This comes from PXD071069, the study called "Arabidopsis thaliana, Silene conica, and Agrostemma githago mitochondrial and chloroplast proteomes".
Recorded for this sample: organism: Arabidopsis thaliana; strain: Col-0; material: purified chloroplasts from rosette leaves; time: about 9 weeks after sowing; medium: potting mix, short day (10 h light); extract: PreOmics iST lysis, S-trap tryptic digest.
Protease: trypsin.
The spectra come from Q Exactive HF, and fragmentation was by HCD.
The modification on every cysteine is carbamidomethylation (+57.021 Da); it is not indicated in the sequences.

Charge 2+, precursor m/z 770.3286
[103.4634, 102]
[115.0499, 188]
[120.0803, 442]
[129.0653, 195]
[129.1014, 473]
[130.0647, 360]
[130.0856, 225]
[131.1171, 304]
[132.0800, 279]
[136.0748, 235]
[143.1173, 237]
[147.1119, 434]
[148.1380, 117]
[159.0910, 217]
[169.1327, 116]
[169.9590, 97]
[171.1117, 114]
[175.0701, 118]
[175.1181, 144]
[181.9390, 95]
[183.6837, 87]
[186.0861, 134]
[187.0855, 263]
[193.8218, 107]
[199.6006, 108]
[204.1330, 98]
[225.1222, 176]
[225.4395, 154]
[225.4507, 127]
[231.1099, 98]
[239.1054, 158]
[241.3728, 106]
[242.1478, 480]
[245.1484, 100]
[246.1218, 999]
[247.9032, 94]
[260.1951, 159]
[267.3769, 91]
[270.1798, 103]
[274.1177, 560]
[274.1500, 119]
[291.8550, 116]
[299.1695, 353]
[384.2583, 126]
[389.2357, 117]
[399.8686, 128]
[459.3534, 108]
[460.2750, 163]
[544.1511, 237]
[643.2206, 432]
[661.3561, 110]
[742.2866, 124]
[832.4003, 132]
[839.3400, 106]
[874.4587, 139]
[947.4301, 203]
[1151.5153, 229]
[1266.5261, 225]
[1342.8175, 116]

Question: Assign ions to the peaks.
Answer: 120.0803 immonium F, 129.1014 y1-H2O, 130.0856 y1-NH3, 147.1119 y1, 159.0910 immonium W, 246.1218 a2, 260.1951 y2, 274.1177 b2, 389.2357 y3, 460.2750 y4, 832.4003 y8, 947.4301 y9, 1151.5153 y11, 1266.5261 y12

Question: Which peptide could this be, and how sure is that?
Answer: SWDGFDDGAEAEIK (prob. 90%)